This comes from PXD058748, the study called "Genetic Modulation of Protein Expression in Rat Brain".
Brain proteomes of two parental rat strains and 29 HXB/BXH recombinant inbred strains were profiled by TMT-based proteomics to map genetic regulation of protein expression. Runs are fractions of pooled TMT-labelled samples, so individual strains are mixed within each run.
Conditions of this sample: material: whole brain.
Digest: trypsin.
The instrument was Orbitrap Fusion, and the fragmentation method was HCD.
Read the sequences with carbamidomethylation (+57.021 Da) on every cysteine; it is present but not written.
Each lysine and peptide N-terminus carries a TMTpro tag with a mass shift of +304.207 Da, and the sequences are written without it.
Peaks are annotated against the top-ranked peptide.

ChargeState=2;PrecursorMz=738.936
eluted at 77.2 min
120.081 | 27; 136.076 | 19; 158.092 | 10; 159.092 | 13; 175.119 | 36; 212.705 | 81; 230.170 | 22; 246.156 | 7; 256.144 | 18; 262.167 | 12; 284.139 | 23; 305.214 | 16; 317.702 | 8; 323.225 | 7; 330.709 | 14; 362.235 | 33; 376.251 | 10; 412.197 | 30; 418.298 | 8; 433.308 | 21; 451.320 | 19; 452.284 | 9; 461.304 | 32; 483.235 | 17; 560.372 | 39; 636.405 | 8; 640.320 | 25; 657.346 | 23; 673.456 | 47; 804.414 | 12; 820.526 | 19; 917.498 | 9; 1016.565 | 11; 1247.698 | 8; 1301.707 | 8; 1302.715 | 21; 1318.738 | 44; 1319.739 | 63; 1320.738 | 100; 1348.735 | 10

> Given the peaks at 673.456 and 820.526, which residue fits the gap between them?
Difference 147.070, in line with phenylalanine (F) (residue mass 147.068).

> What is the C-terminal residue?
Arginine (R).

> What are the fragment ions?
y1 = 175.119, y2 = 246.156, y5 = 657.346, y6 = 804.414, y7 = 917.498, y8 = 1016.565, b1 = 362.235, b2 = 461.304, b3 = 560.372, b4 = 673.456, b5 = 820.526, y1-NH3 = 158.092, y5-NH3 = 640.320, a2 = 433.308, int(PWQ) = 412.197, int(PWQA) = 483.235, immonium F = 120.081, immonium W = 159.092, whole tag = 305.214

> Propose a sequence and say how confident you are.
GVVLFPWQAR
Probability correct: 0.99

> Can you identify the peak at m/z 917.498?
m/z 917.498 is labelled y7, which refers to the last 7 residues (LFPWQAR), charge 1+.

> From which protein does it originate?
DNA polymerase delta interacting protein 2 (Poldip2, A0A8I6A984), residues 121 to 130.